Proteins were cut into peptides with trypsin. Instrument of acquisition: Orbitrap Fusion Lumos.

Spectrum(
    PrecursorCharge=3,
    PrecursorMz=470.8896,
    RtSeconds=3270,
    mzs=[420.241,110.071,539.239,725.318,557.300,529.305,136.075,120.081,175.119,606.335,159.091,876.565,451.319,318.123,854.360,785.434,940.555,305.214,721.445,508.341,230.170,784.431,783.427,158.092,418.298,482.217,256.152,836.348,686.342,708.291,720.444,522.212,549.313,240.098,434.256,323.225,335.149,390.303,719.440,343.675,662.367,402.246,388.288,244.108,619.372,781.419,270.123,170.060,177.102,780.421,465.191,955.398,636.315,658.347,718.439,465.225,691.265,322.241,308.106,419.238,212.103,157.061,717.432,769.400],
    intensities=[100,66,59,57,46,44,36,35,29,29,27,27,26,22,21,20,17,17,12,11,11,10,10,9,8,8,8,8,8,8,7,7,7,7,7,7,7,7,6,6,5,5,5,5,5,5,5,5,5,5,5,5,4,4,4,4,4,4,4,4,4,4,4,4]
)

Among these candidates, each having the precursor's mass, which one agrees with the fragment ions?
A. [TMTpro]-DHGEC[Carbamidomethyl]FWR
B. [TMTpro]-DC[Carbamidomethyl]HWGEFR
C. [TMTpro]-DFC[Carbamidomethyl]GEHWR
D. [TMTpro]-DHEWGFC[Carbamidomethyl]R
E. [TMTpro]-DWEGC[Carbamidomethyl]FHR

[TMTpro]-DHEWGFC[Carbamidomethyl]R (D). The counts of b and y ions that match are 4 for A, 2 for B, 2 for C, 12 for D and 2 for E.

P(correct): 0.99
Fragment assignments:
mz,ion
110.071,immonium H
120.081,immonium F
158.092,y1-NH3
159.091,immonium W
175.119,y1
244.108,int(WG)
270.123,y4++
305.214,cleaved tag
308.106,int(FC[Carbamidomethyl])
318.123,y2-NH3
335.149,y2
343.675,b3++
420.241,b1
465.191,y3-NH3
465.225,b5++
482.217,y3
522.212,y4-NH3
529.305,a2
539.239,y4
557.300,b2
658.347,a3
686.342,b3
708.291,y5-NH3
725.318,y5
836.348,y6-H2O
854.360,y6